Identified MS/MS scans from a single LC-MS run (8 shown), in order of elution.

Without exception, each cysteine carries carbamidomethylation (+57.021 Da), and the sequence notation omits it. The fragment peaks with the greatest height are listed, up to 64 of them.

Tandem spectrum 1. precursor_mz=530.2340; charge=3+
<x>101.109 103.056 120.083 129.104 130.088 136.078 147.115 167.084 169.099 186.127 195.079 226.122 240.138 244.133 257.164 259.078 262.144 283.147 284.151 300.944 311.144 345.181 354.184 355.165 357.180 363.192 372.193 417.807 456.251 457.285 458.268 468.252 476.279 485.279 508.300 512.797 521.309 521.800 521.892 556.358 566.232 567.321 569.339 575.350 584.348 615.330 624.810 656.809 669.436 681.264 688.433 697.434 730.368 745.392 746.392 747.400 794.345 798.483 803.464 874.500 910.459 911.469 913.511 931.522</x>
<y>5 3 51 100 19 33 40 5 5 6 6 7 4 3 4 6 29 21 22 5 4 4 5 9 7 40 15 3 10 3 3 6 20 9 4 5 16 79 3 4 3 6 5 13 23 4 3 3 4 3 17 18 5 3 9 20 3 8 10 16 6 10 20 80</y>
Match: EM[Oxidation]FNEKLDDEM[Oxidation]R (0.90)
Mass error: +16.1 ppm | Protein: Peptide chain release factor 1 (prfA, A0A1D2KDG6) | Organism: Brochothrix thermosphacta
Fragment matches: 566.232 -> y4; 681.264 -> y5; 794.345 -> y6; 259.078 -> b2-18; 120.083 -> imm. F

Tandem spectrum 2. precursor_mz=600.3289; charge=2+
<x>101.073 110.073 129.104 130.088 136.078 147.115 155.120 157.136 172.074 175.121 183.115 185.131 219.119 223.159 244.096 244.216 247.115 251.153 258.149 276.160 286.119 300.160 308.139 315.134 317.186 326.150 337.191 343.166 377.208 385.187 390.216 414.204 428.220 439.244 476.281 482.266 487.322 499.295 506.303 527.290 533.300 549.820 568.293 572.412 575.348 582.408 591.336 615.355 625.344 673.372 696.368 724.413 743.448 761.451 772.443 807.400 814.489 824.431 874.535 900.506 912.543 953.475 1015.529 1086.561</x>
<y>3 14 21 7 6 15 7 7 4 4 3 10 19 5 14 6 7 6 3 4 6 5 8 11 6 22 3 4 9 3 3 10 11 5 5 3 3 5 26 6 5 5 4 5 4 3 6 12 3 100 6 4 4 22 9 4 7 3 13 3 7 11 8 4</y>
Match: IADQVPSVSQR (0.99)
Mass error: +10.5 ppm | Protein: DNA polymerase III PolC-type (polC, A0A1D2JQL0) | Organism: Brochothrix thermosphacta
Fragment matches: 175.121 -> y1; 390.216 -> y3; 673.372 -> y6; 337.191 -> y6(2+); 772.443 -> y7; 900.506 -> y8; 1015.529 -> y9; 1086.561 -> y10; 185.131 -> b2; 300.160 -> b3; 428.220 -> b4; 527.290 -> b5; 157.136 -> a2; 499.295 -> a5; 315.134 -> int ADQ; 343.166 -> int DQV; 414.204 -> int ADQV; 101.073 -> imm. Q
Probable co-eluting peptide: TSHISVVVTEK (2+), giving 147.115 -> y1; 276.160 -> y2; 326.150 -> b3; 377.208 -> y3; 476.281 -> y4; 575.348 -> y5; 625.344 -> b6; 724.413 -> b7; 761.451 -> y7; 874.535 -> y8

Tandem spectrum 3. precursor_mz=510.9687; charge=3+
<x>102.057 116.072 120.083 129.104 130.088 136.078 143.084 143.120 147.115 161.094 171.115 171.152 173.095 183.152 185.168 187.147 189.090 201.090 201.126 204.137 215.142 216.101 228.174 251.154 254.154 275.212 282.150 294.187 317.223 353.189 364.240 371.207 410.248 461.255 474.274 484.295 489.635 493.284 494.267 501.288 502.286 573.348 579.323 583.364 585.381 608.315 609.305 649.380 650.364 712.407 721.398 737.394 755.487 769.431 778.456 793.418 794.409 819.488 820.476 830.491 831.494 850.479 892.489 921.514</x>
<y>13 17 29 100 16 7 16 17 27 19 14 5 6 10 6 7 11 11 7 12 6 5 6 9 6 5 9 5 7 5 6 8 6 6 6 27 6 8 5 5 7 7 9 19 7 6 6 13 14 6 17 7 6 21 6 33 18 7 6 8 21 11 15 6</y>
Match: DRVIVEGINM[Oxidation]IKK (0.99)
Mass error: +15.9 ppm | Protein: Large ribosomal subunit protein uL24 (rplX, A0A1D2JVC5) | Organism: Brochothrix thermosphacta
Fragment matches: 147.115 -> y1; 275.212 -> y2; 649.380 -> y5; 819.488 -> y7; 410.248 -> y7(2+); 371.207 -> b3; 484.295 -> b4; 583.364 -> b5; 712.407 -> b6; 769.431 -> b7; 129.104 -> y1-18; 130.088 -> y1-17; 585.381 -> y5-64; 755.487 -> y7-64; 489.635 -> p-64(3+); 102.057 -> imm. E

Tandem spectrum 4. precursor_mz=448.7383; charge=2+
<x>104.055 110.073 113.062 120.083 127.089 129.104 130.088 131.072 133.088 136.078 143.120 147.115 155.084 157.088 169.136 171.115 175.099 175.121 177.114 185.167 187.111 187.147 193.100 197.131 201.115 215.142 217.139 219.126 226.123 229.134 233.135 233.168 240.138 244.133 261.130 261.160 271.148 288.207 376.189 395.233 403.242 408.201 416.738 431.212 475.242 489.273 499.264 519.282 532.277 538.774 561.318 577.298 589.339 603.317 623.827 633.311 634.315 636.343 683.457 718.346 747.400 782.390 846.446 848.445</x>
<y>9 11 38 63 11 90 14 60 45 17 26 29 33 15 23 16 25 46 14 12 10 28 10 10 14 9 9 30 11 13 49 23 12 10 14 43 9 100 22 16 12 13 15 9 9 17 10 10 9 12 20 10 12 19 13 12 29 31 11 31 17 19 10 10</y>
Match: M[Oxidation]LFIDNK (0.99)
Mass error: +16.4 ppm | Protein: lipoate--protein ligase (lplJ, A0A1D2LUD1) | Organism: Brochothrix thermosphacta
Fragment matches: 147.115 -> y1; 261.160 -> y2; 376.189 -> y3; 489.273 -> y4; 636.343 -> y5; 261.130 -> b2; 408.201 -> b3; 129.104 -> y1-18; 130.088 -> y1-17; 244.133 -> y2-17; 197.131 -> b2-64; 233.135 -> a2; 416.738 -> p-64(2+); 104.055 -> imm. M; 120.083 -> imm. F

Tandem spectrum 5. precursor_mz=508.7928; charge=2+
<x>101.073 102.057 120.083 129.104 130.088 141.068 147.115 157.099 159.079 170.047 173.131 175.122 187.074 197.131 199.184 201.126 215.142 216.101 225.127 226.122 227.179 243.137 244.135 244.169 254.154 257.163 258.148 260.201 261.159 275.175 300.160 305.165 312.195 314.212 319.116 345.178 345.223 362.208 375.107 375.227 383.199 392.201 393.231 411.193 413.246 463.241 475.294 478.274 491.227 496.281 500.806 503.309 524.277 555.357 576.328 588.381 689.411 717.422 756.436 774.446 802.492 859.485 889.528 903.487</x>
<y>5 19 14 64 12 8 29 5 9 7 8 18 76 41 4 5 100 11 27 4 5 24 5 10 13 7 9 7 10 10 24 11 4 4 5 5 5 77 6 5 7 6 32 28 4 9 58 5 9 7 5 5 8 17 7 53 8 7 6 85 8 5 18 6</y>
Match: ELGEIISQK (0.99)
Mass error: +15.8 ppm | Protein: Ribosome-binding factor A (rbfA, A0A1D2K5S2) | Organism: Brochothrix thermosphacta
Fragment matches: 147.115 -> y1; 275.175 -> y2; 362.208 -> y3; 475.294 -> y4; 588.381 -> y5; 717.422 -> y6; 774.446 -> y7; 243.137 -> b2; 300.160 -> b3; 129.104 -> y1-18; 130.088 -> y1-17; 257.163 -> y2-18; 258.148 -> y2-17; 345.178 -> y3-17; 756.436 -> y7-18; 225.127 -> b2-18; 411.193 -> b4-18; 524.277 -> b5-18; 102.057 -> a1; 215.142 -> a2; 159.079 -> int GE-28; 173.131 -> int IS-28; 187.074 -> int GE; 199.184 -> int II-28; 201.126 -> int IS; 216.101 -> int SQ; 227.179 -> int II; 314.212 -> int IIS; 413.246 -> int LGEI; 101.073 -> imm. Q
Probable co-eluting peptide: KSLLLAMNK (2+), giving 261.159 -> y2; 392.201 -> y3; 463.241 -> y4; 576.328 -> y5; 689.411 -> y6; 802.492 -> y7; 889.528 -> y8

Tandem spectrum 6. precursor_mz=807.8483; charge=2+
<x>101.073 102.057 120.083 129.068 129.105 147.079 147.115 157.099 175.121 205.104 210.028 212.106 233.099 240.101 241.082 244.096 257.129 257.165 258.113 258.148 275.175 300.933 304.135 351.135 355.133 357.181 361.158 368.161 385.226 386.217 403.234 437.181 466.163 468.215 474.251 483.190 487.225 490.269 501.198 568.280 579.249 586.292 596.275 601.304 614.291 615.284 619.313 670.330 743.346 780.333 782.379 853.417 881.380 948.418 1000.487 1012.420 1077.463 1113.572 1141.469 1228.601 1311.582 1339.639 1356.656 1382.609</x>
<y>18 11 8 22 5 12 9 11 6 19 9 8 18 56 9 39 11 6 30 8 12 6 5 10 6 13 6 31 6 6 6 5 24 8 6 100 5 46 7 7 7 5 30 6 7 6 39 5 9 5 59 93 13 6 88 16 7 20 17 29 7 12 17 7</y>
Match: TMAGLEMTEEM[Oxidation]AER (0.90)
Mass error: +5.3 ppm | Protein: Fe-S cluster assembly ATPase SufC (sufC, A0A291KH10) | Organism: Brochothrix thermosphacta
Fragment matches: 175.121 -> y1; 780.333 -> y6; 881.380 -> y7; 1012.420 -> y8; 1141.469 -> y9; 1311.582 -> y11; 1382.609 -> y12; 233.099 -> b2; 304.135 -> b3; 361.158 -> b4; 948.418 -> y8-64; 1077.463 -> y9-64; 205.104 -> a2; 102.057 -> imm. E
Probable co-eluting peptide: EQQDLFAYESQQK (2+), giving 147.115 -> y1; 258.113 -> b2; 275.175 -> y2; 403.234 -> y3; 490.269 -> y4; 501.198 -> b4; 614.291 -> b5; 619.313 -> y5; 782.379 -> y6; 853.417 -> y7; 1000.487 -> y8; 1113.572 -> y9; 1228.601 -> y10; 1356.656 -> y11

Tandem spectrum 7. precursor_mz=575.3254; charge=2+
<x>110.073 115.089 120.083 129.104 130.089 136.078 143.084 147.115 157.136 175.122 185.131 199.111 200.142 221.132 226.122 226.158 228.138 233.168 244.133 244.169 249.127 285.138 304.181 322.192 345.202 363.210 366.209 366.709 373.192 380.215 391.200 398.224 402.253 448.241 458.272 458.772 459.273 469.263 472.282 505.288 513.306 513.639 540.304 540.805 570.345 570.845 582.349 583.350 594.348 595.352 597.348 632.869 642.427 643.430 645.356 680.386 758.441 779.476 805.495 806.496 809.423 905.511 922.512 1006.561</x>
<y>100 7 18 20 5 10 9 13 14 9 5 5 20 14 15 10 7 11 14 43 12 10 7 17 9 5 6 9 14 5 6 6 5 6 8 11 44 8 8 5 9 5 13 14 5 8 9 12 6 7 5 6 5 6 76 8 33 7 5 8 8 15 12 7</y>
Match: AATFIWGAGVR at M+1 (0.90)
Fragment matches: 175.122 -> y1; 402.253 -> y4; 459.273 -> y5; 645.356 -> y6; 758.441 -> y7; 905.511 -> y8; 1006.561 -> y9; 143.084 -> b2; 244.133 -> b3; 391.200 -> b4; 226.122 -> b3-18; 373.192 -> b4-18; 115.089 -> a2; 363.210 -> a4; 228.138 -> int AGV; 120.083 -> imm. F

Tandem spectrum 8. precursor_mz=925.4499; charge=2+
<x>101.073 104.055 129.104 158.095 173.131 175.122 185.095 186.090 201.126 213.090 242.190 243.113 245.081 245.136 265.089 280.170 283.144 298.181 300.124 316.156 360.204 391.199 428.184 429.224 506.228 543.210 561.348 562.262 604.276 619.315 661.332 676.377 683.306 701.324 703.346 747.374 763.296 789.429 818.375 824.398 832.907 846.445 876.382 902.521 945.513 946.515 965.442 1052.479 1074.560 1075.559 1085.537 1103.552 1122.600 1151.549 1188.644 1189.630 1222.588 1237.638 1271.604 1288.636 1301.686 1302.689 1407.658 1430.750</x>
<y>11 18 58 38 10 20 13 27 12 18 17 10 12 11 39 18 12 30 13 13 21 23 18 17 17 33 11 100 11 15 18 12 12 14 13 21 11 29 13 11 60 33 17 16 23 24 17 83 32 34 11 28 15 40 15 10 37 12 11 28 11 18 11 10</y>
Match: NAPDSQDGYIKVPSIMD (0.99)
Mass error: +15.6 ppm | Protein: Aspartyl/glutamyl-tRNA(Asn/Gln) amidotransferase subunit C (gatC, A0A1D2KBY5) | Organism: Brochothrix thermosphacta
Fragment matches: 265.089 -> y2; 562.262 -> y5; 661.332 -> y6; 789.429 -> y7; 902.521 -> y8; 1122.600 -> y10; 1237.638 -> y11; 619.315 -> y11(2+); 832.907 -> y15(2+); 186.090 -> b2; 283.144 -> b3; 1288.636 -> b12; 824.398 -> y15-17(2+); 1271.604 -> b12-17; 158.095 -> a2; 280.170 -> int PSI-18; 298.181 -> int PSI; 300.124 -> int PDS; 428.184 -> int PDSQ; 429.224 -> int PSIM; 543.210 -> int PDSQD; 101.073 -> imm. Q; 104.055 -> imm. M
Probable co-eluting peptide: SLDEGQAVSFDVEDGQR (2+), giving 175.122 -> y1; 201.126 -> b2; 316.156 -> b3; 360.204 -> y3; 604.276 -> y5; 701.324 -> b7; 703.346 -> y6; 818.375 -> y7; 965.442 -> y8; 1052.479 -> y9; 1151.549 -> y10; 1222.588 -> y11

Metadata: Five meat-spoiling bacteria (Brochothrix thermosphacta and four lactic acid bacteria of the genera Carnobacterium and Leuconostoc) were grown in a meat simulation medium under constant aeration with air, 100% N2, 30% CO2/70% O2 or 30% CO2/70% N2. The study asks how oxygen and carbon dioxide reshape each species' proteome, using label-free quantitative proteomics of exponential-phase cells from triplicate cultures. Experimental condition: material: bacterial cells; medium: meat simulation medium; time: exponential growth phase. Digestion enzyme: trypsin. Measured on Q Exactive HF-X (HCD).